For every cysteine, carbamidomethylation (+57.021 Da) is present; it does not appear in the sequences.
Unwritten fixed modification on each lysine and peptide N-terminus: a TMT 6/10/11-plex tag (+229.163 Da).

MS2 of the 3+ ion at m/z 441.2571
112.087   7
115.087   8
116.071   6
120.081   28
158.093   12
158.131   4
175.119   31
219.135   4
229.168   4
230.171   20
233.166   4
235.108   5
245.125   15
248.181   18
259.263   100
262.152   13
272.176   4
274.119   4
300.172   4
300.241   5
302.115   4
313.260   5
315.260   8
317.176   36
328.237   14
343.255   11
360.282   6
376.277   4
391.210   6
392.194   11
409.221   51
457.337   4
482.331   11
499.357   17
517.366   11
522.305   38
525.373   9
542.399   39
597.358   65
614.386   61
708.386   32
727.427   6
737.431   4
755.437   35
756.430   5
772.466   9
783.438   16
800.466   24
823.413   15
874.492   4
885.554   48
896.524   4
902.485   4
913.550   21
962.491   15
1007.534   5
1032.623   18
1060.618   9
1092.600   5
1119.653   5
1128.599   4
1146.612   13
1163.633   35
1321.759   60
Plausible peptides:
- LRDWLFSR (99%)
PTMs: only the fixed ones | Elemental formula: C59[13C]4H97N16[15N]O14 | Matched intensity: 63% | Bond coverage: 7 of 7 | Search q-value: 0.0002 | From protein: Leucine--tRNA ligase (leuS, P36430) | Residues: 412-419 | Precursor neutral mass: 1320.749 Da | Residues the ladder does not order: none
Explained peaks: 112.087 imm R-NH3; 120.081 imm F; 158.093 y1-NH3; 175.119 y1; 230.171 intact tag; 235.108 internal-FS; 245.125 y2-NH3; 262.152 y2; 272.176 internal-WL-CO; 274.119 internal-DW-CO; 300.172 internal-WL; 302.115 internal-DW; 315.260 a1; 343.255 b1; 391.210 y3-H2O; 392.194 y3-NH3; 409.221 y3; 482.331 b2-NH3; 499.357 b2; 522.305 y4; 597.358 b3-NH3; 614.386 b3; 708.386 y5; 772.466 a4; 783.438 b4-NH3; 800.466 b4; 823.413 y6; 885.554 a5; 896.524 b5-NH3; 913.550 b5; 962.491 y7-NH3; 1032.623 a6; 1060.618 b6; 1321.759 precursor

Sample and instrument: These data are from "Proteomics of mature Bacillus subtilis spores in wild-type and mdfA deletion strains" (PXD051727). The sample was prepared from Bacillus subtilis PY79. The sample: strain: PY79; material: mature spores; extract: high pH reversed-phase peptide fraction; fraction: 8. Peptides were produced with trypsin as the protease. The peptides were measured on Orbitrap Fusion.